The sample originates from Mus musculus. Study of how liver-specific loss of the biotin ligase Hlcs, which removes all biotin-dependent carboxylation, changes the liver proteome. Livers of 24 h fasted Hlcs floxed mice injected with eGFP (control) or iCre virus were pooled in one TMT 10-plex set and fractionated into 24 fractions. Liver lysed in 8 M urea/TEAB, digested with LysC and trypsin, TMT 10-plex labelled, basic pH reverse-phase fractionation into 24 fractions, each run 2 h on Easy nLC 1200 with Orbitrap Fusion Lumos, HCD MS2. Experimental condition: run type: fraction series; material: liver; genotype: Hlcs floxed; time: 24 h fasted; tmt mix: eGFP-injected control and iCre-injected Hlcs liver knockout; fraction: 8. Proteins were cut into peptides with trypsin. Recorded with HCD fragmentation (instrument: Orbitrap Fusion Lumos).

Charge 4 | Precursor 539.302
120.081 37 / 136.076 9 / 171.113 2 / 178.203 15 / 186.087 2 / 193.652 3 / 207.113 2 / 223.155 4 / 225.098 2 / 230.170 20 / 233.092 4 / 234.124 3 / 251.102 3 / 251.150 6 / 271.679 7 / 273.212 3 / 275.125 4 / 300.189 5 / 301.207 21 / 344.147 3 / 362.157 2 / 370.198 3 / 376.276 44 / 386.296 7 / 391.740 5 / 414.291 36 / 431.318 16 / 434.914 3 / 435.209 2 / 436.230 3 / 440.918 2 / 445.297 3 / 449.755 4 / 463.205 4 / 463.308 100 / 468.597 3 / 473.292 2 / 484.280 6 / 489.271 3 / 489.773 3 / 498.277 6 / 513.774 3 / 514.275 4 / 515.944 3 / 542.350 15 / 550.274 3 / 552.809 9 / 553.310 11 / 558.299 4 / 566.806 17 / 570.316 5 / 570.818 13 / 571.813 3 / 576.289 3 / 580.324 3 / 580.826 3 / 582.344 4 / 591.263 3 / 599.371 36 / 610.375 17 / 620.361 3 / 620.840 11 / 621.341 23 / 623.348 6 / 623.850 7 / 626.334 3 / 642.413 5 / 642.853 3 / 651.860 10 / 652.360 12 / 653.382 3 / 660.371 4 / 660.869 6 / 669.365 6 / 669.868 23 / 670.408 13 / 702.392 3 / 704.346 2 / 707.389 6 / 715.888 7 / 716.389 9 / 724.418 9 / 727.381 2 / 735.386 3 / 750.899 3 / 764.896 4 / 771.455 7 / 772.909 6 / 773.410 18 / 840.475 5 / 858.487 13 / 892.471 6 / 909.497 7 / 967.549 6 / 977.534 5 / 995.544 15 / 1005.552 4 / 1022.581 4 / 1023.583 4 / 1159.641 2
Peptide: [TMT6plex]-AIQGATSHHLGQNFSK[TMT6plex] (confidence 99%)
Mods: a TMT 6/10/11-plex tag on the N-terminus and a TMT 6/10/11-plex tag on K16 | Monoisotopic mass: 2153.1747 Da | Intensity explained: 68% | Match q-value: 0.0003 | Protein match: Bifunctional glutamate/proline--tRNA ligase (Eprs1, Q8CGC7) | Species: Mus musculus | Order not shown by the fragments: none
Peak labels:
y1+ 376.276
y2+ 463.308
y3+ 610.375
y4+ 724.418
y6+ 909.497
y7+ 1022.581
y8+ 1159.641
y8++ 580.324
b1+ 301.207
b2+ 414.291
b3+ 542.350
b4+ 599.371
b5+ 670.408
b6+ 771.455
b7+ 858.487
b8+ 995.544
b8++ 498.277
b9++ 566.806
b10++ 623.348
b11++ 651.860
b12++ 715.888
b13++ 772.909
y2-H2O+ 445.297
y2-H2O++ 223.155
y4-NH3+ 707.389
y6-NH3+ 892.471
y7-NH3+ 1005.552
y8-NH3++ 571.813
b4-NH3+ 582.344
b5-NH3+ 653.382
b7-H2O+ 840.475
b8-H2O+ 977.534
b8-H2O++ 489.271
b11-H2O++ 642.853
a1+ 273.212
a2+ 386.296
a5+ 642.413
a8+ 967.549
internal LG 171.113
internal QG 186.087
internal SH 225.098
internal HL 251.150
internal HH 275.125
internal SHH-H2O 344.147
internal SHH 362.157
internal HLGQ 436.230
internal TSHH 463.205
immonium F 120.081
cleaved tag 230.170
b8-H2O++ 13C 489.773
y8++ 13C 580.826
b10++ 13C 623.850
b11++ 13C 652.360
b12++ 13C 716.389
y7+ 13C 1023.583